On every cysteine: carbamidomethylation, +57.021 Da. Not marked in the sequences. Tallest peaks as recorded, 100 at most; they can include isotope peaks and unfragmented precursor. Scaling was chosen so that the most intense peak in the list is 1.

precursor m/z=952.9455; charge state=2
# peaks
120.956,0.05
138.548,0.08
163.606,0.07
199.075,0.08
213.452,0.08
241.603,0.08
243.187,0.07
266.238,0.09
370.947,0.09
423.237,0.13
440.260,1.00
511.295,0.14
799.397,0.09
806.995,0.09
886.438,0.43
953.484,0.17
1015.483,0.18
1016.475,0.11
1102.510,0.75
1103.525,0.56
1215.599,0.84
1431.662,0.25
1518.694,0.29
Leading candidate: LGSESSELSESSNSAPPAR
Match confidence: 0.99
Elemental formula: C76H125N23O34 | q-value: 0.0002 | Taxon: Trichoplusia ni | Measured neutral mass: 1903.876 Da | Residues the ladder does not order: L1-E4, S6-E7, S12-S14, P16-R19
Peaks accounted for:
423.237  y4-NH3
440.260  y4
511.295  y5
799.397  y8
886.438  y9
1015.483  y10
1102.510  y11
1215.599  y12
1431.662  y14
1518.694  y15

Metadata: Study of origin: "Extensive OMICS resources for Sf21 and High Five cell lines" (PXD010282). Organisms in this study: Spodoptera frugiperda and Trichoplusia ni. Recorded for this sample: strain: High Five; material: cells; extract: tryptic peptides, high pH reversed-phase prefractionated; method: MaxQuant Andromeda peak list, HCD FTMS. Protease: trypsin. Charge deconvolution was applied to those fragments whose charge was readable.